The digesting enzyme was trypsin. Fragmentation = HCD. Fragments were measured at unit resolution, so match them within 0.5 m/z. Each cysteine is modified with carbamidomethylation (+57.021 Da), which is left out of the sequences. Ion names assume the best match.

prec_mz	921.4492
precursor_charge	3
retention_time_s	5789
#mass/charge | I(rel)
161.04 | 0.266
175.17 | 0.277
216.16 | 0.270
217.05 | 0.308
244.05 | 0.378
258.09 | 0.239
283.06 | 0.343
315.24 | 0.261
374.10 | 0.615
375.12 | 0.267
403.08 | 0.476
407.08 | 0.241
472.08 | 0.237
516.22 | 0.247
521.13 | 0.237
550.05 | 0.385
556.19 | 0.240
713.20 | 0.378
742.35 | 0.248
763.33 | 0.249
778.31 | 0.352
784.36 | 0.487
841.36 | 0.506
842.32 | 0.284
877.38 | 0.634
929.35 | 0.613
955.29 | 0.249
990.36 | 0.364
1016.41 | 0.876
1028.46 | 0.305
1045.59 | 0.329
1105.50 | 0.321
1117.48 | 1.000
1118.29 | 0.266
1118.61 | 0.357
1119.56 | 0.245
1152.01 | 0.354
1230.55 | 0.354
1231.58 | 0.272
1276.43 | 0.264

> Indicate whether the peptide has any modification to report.
No, none to report.

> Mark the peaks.
175.17  y1
217.05  a2
403.08  y4
521.13  b4
550.05  y5
713.20  y6
778.31  b6
842.32  y7
877.38  b7
929.35  y8
990.36  b8
1016.41  y9
1105.50  b9
1117.48  y10
1118.29  y10 M+1
1230.55  y11
1231.58  y11 M+1

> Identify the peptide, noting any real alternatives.
PFIYQEVIDLGGEAITSSEYFGNGR (prob. 99%)

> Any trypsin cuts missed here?
No site was missed.

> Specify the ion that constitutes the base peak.
The peak at m/z 1117.48 is y10: the last 10 residues (TSSEYFGNGR), charge 1+.

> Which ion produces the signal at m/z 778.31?
At m/z 778.31: b6, corresponding to the first 6 residues (PFIYQE), charge 1+.